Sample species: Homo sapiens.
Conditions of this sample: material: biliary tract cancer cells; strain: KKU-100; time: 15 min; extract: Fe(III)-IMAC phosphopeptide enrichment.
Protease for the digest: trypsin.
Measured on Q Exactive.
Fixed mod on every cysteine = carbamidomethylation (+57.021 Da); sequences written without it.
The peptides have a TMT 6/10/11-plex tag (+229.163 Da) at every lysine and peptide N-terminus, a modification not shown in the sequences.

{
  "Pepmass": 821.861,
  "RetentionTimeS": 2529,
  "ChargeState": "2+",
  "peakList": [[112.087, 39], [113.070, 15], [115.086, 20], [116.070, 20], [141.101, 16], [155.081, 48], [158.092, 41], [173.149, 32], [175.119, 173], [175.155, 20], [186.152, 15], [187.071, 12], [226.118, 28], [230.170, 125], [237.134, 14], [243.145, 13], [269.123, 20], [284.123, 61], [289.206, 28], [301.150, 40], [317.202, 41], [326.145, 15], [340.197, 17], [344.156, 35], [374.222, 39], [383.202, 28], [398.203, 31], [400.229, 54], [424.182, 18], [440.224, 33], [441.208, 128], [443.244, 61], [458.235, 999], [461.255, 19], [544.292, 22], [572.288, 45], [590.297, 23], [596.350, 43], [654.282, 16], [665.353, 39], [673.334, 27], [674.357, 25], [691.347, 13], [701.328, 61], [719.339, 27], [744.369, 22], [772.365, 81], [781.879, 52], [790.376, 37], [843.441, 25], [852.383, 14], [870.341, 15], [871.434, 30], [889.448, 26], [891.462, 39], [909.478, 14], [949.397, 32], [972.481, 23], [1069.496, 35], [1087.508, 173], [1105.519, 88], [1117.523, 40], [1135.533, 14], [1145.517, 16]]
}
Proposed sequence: SGSEEAVT[Phospho]DPGER
Chance of being right: 90%
Competing matches: SGS[Phospho]EEAVTDPGER (5%)
Too few site-determining ions to place the modification firmly.
Modified residues: phosphorylation on T8 | Theoretical neutral mass: 1641.7086 Da | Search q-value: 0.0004 | Protein match: Piezo-type mechanosensitive ion channel component 1 (PIEZO1, Q92508) | Species: Homo sapiens | Precursor neutral mass: 1641.707 Da | Order taken from the database: T8-D9, P10-E12
Labelled peaks for the leading candidate: 175.119 (y1+ +R); 458.235 (y4+ +PGE); 317.202 (b1+ +S); 374.222 (b2+ +G); 461.255 (b3+ +S); 590.297 (b4+ +E); 719.339 (b5+ +E); 790.376 (b6+ +A); 889.448 (b7+ +V); 158.092 (y1-NH3+); 344.156 (y3-NH3+); 440.224 (y4-H2O+); 441.208 (y4-NH3+); 443.244 (b3-H2O+); 572.288 (b4-H2O+); 701.328 (b5-H2O+); 772.365 (b6-H2O+); 871.434 (b7-H2O+); 972.481 (b8-H3PO4+); 1087.508 (b9-H3PO4+); 289.206 (a1+); 691.347 (a5+); 155.081 (internal PG); 187.071 (internal GE); 284.123 (internal PGE); 112.087 (imm(R-NH3)); 230.170 (whole tag)